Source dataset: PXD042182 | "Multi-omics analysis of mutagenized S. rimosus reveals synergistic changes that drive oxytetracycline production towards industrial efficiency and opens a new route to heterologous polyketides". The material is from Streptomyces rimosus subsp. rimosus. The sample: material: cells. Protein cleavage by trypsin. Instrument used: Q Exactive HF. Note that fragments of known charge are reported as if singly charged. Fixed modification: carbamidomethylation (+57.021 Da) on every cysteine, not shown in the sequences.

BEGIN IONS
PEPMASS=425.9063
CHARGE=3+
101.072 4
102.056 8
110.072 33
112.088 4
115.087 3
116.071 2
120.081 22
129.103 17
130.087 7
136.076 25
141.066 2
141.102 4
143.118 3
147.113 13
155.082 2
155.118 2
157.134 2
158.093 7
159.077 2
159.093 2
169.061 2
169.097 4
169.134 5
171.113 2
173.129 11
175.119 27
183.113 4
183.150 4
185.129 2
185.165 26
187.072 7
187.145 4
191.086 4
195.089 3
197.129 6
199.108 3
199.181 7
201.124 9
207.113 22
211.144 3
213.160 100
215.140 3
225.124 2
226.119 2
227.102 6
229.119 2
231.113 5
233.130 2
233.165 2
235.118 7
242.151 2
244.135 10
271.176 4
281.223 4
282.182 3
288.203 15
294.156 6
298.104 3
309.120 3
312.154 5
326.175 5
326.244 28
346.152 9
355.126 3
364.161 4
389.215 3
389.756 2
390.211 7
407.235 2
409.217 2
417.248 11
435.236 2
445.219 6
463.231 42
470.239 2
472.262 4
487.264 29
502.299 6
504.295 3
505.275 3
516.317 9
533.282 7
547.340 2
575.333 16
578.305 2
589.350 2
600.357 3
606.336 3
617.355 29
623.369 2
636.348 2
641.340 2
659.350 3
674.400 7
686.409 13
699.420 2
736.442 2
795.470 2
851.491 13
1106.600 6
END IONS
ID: HPEVPVTVELR
Match confidence: secure
Theoretical neutral mass: 1274.6983 Da
Intensity explained: 28%
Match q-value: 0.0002
Measured neutral mass: 1274.697 Da
Residues the ladder does not order: H1-P2, P5-V6
Ions assigned: 102.056 [Imm-E], 110.072 [Imm-H], 112.088 [Imm-R-NH3], 158.093 [y1-NH3], 175.119 [y1], 235.118 [b2], 271.176 [y2-NH3], 288.203 [y2], 346.152 [b3-H2O], 364.161 [b3], 417.248 [y3], 435.236 [a4], 445.219 [b4-H2O], 463.231 [b4], 516.317 [y4], 617.355 [y5], 641.340 [b6-H2O], 659.350 [b6], 795.470 [y7-H2O]